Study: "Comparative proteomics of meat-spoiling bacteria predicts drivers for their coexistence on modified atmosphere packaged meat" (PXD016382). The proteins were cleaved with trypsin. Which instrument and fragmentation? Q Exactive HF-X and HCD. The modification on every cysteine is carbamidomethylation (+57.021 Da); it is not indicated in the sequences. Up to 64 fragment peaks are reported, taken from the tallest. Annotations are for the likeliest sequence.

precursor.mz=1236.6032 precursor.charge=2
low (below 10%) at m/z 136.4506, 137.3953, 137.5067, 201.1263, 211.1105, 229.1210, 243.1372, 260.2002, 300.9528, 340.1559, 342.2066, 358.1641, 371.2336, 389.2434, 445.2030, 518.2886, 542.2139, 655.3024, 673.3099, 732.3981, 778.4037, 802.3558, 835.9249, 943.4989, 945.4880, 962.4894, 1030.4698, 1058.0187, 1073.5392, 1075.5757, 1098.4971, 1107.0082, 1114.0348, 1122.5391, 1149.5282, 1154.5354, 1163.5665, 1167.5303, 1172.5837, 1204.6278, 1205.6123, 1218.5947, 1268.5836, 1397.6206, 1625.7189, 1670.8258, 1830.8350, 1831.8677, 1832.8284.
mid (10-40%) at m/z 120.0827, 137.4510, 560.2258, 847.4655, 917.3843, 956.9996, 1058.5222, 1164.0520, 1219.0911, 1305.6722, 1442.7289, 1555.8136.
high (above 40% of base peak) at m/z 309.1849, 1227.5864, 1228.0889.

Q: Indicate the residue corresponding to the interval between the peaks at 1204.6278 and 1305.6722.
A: A residue mass of 101.0477, that of threonine (T), matches the observed gap of 101.0444.

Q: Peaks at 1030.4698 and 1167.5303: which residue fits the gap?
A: A gap of 137.0605 fits histidine (H), residue mass 137.0589.

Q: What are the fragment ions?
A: y2 = 260.2002, y3 = 389.2434, y4 = 518.2886, y7 = 847.4655, y8 = 962.4894, y9 = 1075.5757, y10 = 1204.6278, y11 = 1305.6722, y12 = 1442.7289, y13 = 1555.8136, y13^2 = 778.4037, y14^2 = 835.9249, y16^2 = 956.9996, y18^2 = 1058.0187, y19^2 = 1122.5391, b2 = 229.1210, b3 = 358.1641, b4 = 445.2030, b5 = 560.2258, b6 = 673.3099, b7 = 802.3558, b8 = 917.3843, b9 = 1030.4698, b10 = 1167.5303, b11 = 1268.5836, b12 = 1397.6206, b19^2 = 1107.0082, y3-H2O = 371.2336, y19-NH3^2 = 1114.0348, y20-NH3^2 = 1163.5665, b2-H2O = 211.1105, b3-H2O = 340.1559, b5-H2O = 542.2139, b6-H2O = 655.3024, b10-H2O = 1149.5282, b19-NH3^2 = 1098.4971, b20-H2O^2 = 1154.5354, a2 = 201.1263, precursor-H2O^2 = 1227.5864, precursor-NH3^2 = 1228.0889, internal LE = 243.1372, y18^2 iso1 = 1058.5222

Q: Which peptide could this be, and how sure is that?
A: EVESDLEDIHTELDSNKEELK, high, 99%

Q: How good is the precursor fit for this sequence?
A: Since the calculated m/z is 1236.5848, the error works out to +14.8 ppm.

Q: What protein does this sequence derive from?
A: General stress protein (CKN69_12840, A0A5F0MDC3, Carnobacterium divergens), residues 94 to 114; number of other genes with the same peptide: 1.